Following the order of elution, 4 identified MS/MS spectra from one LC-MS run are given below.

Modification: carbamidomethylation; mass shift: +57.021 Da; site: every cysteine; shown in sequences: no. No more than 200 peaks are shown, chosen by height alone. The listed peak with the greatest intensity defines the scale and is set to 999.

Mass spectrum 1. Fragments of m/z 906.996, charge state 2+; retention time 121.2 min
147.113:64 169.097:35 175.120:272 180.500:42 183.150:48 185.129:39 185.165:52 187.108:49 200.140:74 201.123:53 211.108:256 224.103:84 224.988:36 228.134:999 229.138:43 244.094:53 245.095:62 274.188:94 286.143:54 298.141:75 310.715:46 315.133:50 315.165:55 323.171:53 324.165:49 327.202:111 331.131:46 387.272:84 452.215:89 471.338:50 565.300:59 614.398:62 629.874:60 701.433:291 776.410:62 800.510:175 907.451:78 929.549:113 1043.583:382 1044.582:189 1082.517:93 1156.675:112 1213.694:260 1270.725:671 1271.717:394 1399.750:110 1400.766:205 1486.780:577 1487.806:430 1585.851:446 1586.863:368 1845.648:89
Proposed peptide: VQVSEGGLNEVSNILVR
Match confidence: confident
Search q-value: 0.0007 | Residues whose order the peaks leave open: V1-Q2, N13-I14
Assigned peaks:
y1	175.120
y2	274.188
y3	387.272
y5	614.398
y6	701.433
y7	800.510
y8	929.549
y9	1043.583
y10	1156.675
y11	1213.694
y12	1270.725
y13	1399.750
y14	1486.780
y15	1585.851
b2	228.134
b3	327.202
b2-NH3	211.108
a2	200.140
internal VS-H2O	169.097
internal VS	187.108
internal NE	244.094
internal QVS	315.165
b2 isotope	229.138
y9 isotope	1044.582
y15 isotope	1586.863

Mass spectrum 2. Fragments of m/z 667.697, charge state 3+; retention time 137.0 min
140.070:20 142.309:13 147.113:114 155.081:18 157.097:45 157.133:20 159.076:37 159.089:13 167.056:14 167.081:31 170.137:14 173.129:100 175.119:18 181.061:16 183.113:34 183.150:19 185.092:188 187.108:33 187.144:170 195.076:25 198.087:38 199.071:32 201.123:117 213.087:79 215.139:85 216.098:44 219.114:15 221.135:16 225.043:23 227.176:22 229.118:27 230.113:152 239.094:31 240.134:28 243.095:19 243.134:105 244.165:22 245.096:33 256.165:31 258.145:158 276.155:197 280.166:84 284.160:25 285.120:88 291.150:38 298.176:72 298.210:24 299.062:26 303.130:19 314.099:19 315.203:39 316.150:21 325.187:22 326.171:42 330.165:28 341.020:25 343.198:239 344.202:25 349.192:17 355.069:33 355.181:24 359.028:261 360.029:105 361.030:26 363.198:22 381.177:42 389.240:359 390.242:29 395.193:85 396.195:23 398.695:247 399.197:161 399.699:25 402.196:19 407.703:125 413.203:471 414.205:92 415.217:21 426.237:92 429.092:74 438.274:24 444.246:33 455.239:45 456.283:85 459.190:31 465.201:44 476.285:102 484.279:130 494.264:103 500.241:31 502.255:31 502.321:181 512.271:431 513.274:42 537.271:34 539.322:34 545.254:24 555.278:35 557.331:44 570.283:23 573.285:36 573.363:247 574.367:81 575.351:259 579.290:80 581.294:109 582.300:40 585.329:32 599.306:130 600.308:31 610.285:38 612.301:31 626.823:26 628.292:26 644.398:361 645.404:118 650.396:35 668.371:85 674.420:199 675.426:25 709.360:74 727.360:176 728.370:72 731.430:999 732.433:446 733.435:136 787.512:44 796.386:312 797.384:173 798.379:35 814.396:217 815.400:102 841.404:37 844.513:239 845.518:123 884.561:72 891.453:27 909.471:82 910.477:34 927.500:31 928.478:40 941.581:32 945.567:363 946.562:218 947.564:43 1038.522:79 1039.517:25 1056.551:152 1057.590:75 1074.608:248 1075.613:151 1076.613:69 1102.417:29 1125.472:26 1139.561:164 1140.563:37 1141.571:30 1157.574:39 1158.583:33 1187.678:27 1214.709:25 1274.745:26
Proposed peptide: PSIDVSQSLETLSAAIIEK
Match confidence: confident
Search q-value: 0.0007 | Residues whose order the peaks leave open: P1-S2
Assigned peaks:
y1	147.113
y2	276.155
y3	389.240
y4	502.321
y5	573.363
y6	644.398
y7	731.430
y8	844.513
y9	945.567
y10	1074.608
y11	1187.678
b2	185.092
b3	298.176
b4	413.203
b5	512.271
b6	599.306
b7	727.360
b8	814.396
b11	1157.574
y2-H2O	258.145
y10-NH3	1057.590
b2-H2O	167.081
b3-H2O	280.166
b4-H2O	395.193
b5-H2O	494.264
b6-H2O	581.294
b7-H2O	709.360
b8-H2O	796.386
b9-H2O	909.471
b10-H2O	1038.522
b11-H2O	1139.561
a2	157.097
a5	484.279
internal SA	159.076
internal SI-CO	173.129
internal SI-H2O	183.113
internal VS	187.108
internal TL-CO	187.144
internal SQ-H2O	198.087
internal SI	201.123
internal TL	215.139
internal SQ	216.098
internal II	227.176
internal ID	229.118
internal SAA	230.113
internal LE	243.134
internal AAI	256.165
internal SQS-H2O	285.120
internal AII	298.210
internal SQS	303.130
internal SID	316.150
internal SLE	330.165
internal LSAA	343.198
internal VSQS	402.196
internal SIDV	415.217
internal LSAA isotope	344.202
y3 isotope	390.242
b4-H2O isotope	396.195
b4 isotope	414.205
b5 isotope	513.274
y5 isotope	574.367
b6-H2O isotope	582.300
b6 isotope	600.308
y6 isotope	645.404
b7 isotope	728.370
y7 isotope	732.433
y7 2nd isotope	733.435
b8-H2O isotope	797.384
b8 isotope	815.400
y8 isotope	845.518
b9-H2O isotope	910.477
y9 isotope	946.562
y9 2nd isotope	947.564
b10-H2O isotope	1039.517
y10 isotope	1075.613
y10 2nd isotope	1076.613
b11-H2O isotope	1140.563
b11-H2O 2nd isotope	1141.571
b11 isotope	1158.583

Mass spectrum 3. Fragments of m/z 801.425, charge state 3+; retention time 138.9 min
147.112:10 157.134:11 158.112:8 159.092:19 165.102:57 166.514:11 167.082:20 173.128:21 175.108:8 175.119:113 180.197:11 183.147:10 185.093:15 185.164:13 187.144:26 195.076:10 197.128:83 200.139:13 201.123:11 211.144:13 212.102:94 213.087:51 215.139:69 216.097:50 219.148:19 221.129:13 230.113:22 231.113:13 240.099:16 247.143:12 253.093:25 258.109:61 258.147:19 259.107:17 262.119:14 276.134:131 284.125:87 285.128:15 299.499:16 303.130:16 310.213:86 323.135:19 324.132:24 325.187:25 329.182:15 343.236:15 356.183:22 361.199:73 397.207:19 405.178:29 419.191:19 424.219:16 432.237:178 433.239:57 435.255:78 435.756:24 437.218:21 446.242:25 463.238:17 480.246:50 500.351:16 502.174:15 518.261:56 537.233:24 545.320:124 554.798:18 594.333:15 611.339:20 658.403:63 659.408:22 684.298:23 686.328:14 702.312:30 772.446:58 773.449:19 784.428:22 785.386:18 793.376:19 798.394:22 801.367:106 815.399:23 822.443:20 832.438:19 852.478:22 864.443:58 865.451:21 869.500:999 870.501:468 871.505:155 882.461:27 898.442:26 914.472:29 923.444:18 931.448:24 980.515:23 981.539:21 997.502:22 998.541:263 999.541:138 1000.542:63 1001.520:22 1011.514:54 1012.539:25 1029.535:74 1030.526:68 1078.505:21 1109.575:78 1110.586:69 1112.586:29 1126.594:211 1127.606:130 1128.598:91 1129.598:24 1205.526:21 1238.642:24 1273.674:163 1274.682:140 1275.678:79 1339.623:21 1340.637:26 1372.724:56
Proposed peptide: LTLPDAPSSFVFQEPNLLAWR at M+1
Match confidence: confident
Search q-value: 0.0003 | Residues whose order the peaks leave open: L1-T2, L3-A6, P7-S9
Assigned peaks:
y1	175.119
y2	361.199
y3	432.237
y4	545.320
y5	658.403
y6	772.446
y7	869.500
y7++	435.255
y8	998.541
y9	1126.594
y10	1273.674
y11	1372.724
b2	215.139
b6	611.339
b9	882.461
b10	1029.535
y7-NH3	852.478
y9-NH3	1109.575
y9-H2O++	554.798
b2-H2O	197.128
b3-H2O	310.213
b9-H2O	864.443
b10-H2O	1011.514
a2	187.144
internal PS-H2O	167.082
internal LP-CO	183.147
internal PS	185.093
internal LP	211.144
internal PN	212.102
internal PD	213.087
internal FV-CO	219.148
internal QE-CO	230.113
internal QE-H2O	240.099
internal FV	247.143
internal QE	258.109
internal FQ	276.134
internal PDA	284.125
internal PNL	325.187
internal LPDA	397.207
internal FQE	405.178
internal PSSF	419.191
internal PSSFV	518.261
immonium W	159.092
internal PDA isotope	285.128
y3 isotope	433.239
y7++ isotope	435.756
y5 isotope	659.408
y6 isotope	773.449
b9-H2O isotope	865.451
y7 isotope	870.501
y7 2nd isotope	871.505
y8 isotope	999.541
y8 2nd isotope	1000.542
y9-NH3 isotope	1110.586
y9 isotope	1127.606
y10 isotope	1274.682
y10 2nd isotope	1275.678

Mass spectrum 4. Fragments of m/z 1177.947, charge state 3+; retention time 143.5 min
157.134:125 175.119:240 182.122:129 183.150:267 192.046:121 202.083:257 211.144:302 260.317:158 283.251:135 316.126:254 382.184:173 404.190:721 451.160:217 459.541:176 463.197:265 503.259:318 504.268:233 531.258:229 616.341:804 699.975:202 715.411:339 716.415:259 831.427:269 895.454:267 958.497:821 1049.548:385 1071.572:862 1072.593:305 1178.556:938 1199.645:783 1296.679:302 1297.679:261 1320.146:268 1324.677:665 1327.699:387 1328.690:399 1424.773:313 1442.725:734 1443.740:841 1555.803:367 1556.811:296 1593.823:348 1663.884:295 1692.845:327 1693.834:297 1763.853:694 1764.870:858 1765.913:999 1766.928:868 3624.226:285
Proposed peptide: ALTQQELQHFVSYFAPILDGAQLQDVLVNDR at M+3
Match confidence: probable
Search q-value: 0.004 | Residues whose order the peaks leave open: A1-H9, F10-F14, P16-I17, G20-A21, Q24-D25, N29-D30
Assigned peaks:
y1	175.119
y3	404.190
y4	503.259
y5	616.341
y6	715.411
y8	958.497
y9	1071.572
y10	1199.645
y12	1327.699
y13	1442.725
y14	1555.803
b9	1049.548
b14	1692.845
b15	1763.853
b8-NH3	895.454
a2	157.134
internal PI-CO	183.150
internal PI	211.144
y6 isotope	716.415
y13 isotope	1443.740
y14 isotope	1556.811
b15 isotope	1764.870

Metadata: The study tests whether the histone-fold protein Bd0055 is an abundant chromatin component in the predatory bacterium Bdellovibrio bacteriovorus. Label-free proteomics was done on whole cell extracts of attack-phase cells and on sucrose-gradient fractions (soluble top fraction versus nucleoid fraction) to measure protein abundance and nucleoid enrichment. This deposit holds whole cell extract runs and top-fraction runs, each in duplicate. Whole cell extracts or sucrose-gradient fractions digested with LysC/trypsin (iST PreOmics kit); nano-LC C18 with DMSO/formic acid gradients; data-dependent positive mode on Q Exactive (HCD) or LTQ Orbitrap Velos (CID); MaxQuant label-free quantification. Digestion: trypsin. Fragmentation was carried out by HCD.